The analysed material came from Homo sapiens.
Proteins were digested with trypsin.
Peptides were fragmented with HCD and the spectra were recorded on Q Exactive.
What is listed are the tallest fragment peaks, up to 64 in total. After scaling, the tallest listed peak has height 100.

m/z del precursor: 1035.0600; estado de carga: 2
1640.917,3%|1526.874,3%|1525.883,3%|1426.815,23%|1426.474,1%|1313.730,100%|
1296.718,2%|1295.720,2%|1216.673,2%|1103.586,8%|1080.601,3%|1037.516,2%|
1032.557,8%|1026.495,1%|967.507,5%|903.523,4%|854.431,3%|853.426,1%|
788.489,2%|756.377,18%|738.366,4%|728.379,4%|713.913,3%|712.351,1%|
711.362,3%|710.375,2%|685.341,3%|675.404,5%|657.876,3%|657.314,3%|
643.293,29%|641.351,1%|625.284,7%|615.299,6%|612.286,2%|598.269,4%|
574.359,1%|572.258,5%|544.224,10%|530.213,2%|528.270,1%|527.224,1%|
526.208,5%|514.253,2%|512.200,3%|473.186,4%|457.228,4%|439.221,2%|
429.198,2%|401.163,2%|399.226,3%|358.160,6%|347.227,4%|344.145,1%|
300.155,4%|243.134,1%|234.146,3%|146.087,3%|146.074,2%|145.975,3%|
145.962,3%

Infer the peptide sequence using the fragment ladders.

The 2+ precursor at m/z 1035.0600 corresponds to a neutral mass of 2068.105 Da.

Start at 19.018 (water plus a proton) and follow the y series from the C-terminus:
y2 234.146: +215.128 = perhaps K + S (order unknown)
y3 347.227: +113.081 = L/I
y5 574.359: +227.132 = perhaps A + R, or L/I + N, or Q + V (order unknown)
y6 675.404: +101.045 = T
y7 788.489: +113.085 = L/I
y8 903.523: +115.034 = D
y9 1032.557: +129.034 = E
y10 1103.586: +71.029 = A
y11 1216.673: +113.087 = L/I
y12 1313.730: +97.057 = P
y13 1426.815: +113.085 = L/I
y14 1525.883: +99.068 = V
y15 1640.917: +115.034 = D
The whole peptide (MH+) lies 428.20 above the last y ion, matching a gap of unknown composition

b series read N-terminus first; origin at a proton (1.007):
b ion 300.155: +299.148 = perhaps L/I + W (order unknown)
b ion 429.198: +129.043 = E
b ion 544.224: +115.026 = D
b ion 643.293: +99.069 = V
b ion 756.377: +113.084 = L/I
b ion 853.426: +97.049 = P

That gives [299.148 Da]EDVLPLAEDLT[227.132 Da]L[215.128 Da]; these steps do not settle the rest. L = Leu or Ile.

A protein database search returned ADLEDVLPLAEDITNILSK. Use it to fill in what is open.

299.148: ADL, 299.148 by calculation
227.132: NI, 227.127 by calculation
215.128: SK, 215.127 by calculation
Whole peptide: calculated 2068.094 Da, measured 2068.105.

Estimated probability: 0.99
Peak assignments:
1313.730: y12
643.293: b6
1426.815: y13
756.377: b7
544.224: b5
1103.586: y10
1032.557: y9
625.284: b6-H2O
358.160: int. DLE
615.299: a6
526.208: b5-H2O
675.404: y6
347.227: y3
300.155: b3
473.186: int. DLED
457.228: int. LEDV
728.379: a7
903.523: y8
738.366: b7-H2O
1640.917: y15
1526.874: y14 13C
713.913: y13 2+
234.146: y2
1525.883: y14
1216.673: y11
429.198: b4
1296.718: y12-NH3
1295.720: y12-H2O
788.489: y7
574.359: y5
344.145: int. EDV
853.426: b8
243.134: int. LE